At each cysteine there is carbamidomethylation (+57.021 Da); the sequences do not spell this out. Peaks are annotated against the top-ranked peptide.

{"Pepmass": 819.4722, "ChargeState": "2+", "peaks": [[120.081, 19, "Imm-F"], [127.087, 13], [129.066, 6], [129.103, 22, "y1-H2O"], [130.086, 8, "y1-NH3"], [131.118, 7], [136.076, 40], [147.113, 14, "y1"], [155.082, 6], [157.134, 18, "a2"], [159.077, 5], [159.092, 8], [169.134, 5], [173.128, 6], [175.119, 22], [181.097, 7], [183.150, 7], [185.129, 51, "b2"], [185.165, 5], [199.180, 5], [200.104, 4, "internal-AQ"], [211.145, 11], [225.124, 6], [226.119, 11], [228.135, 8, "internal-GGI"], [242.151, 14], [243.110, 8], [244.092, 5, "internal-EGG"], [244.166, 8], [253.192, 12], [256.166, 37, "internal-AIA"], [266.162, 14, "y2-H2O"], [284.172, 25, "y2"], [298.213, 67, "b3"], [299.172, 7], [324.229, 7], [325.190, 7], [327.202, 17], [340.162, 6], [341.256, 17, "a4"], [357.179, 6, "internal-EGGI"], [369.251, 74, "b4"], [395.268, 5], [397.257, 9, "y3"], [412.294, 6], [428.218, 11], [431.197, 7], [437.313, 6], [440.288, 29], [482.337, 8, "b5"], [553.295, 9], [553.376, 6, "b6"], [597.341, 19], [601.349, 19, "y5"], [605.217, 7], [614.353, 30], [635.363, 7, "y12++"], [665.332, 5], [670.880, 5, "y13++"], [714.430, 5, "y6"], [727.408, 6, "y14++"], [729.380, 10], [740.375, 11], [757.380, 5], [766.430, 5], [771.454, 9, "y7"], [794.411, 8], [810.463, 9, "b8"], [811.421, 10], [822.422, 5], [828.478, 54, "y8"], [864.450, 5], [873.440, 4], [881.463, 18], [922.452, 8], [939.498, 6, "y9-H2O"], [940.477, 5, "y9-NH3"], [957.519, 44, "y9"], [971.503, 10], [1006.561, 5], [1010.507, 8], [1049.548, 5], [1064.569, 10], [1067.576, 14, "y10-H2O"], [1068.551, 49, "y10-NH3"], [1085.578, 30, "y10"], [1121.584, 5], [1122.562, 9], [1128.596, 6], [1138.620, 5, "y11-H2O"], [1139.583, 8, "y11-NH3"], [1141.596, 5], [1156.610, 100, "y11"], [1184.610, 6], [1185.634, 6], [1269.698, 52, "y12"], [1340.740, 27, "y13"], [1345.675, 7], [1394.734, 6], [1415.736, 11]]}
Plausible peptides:
1. LAIALAQEGGIGFIHK (0.99)
Modified residues: none | Elemental formula: C76H124N20O20 | Monoisotopic mass: 1636.9301 Da | Error: -0.1 ppm | Intensity explained: 60% | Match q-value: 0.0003 | Protein match: Inosine-5'-monophosphate dehydrogenase (guaB, A0A330EP11) | Position in protein: 57-72 | Protein's organism: Enterobacter cloacae

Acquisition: This sample is of Enterobacter cloacae origin. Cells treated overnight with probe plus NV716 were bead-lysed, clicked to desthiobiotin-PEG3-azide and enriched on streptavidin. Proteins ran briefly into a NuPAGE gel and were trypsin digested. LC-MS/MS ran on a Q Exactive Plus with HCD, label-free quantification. Sample details: strain: ATCC 23355; material: cell lysate; extract: streptavidin enrichment of click-labelled proteins. Digestion protease: trypsin. The instrument was Q Exactive Plus. Charge deconvolution was applied to those fragments whose charge was readable.